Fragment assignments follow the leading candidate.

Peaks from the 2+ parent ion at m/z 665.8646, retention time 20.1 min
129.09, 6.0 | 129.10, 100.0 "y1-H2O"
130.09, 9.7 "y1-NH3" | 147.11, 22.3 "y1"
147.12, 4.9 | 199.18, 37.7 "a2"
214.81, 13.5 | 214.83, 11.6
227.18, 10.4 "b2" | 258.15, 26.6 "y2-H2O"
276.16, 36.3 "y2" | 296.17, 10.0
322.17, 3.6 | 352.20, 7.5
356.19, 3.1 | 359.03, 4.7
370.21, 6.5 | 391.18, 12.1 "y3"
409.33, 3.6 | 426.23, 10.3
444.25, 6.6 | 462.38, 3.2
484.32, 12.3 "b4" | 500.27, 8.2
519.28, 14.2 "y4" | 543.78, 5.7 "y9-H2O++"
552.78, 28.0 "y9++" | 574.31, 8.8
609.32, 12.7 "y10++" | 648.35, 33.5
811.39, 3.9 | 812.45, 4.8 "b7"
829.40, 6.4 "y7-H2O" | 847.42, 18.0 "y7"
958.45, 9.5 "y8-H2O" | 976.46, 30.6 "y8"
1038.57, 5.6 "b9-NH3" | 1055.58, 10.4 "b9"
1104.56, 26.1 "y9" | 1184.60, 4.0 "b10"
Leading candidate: LLKENVDKDEK
Reliability: 0.99
Alternative assignments: nothing close
PTMs: none
Molecular formula: C57H99N15O21
Cleavages seen: 8 of 10
Measured neutral mass: 1329.715 Da
Residues whose order the peaks leave open: N5-D7

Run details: Species sampled: Plasmodium falciparum 3D7. Sample conditions: strain: 3D7. Enzyme used for proteolysis: trypsin. Precursors were fragmented using HCD; instrument: Q Exactive HF-X.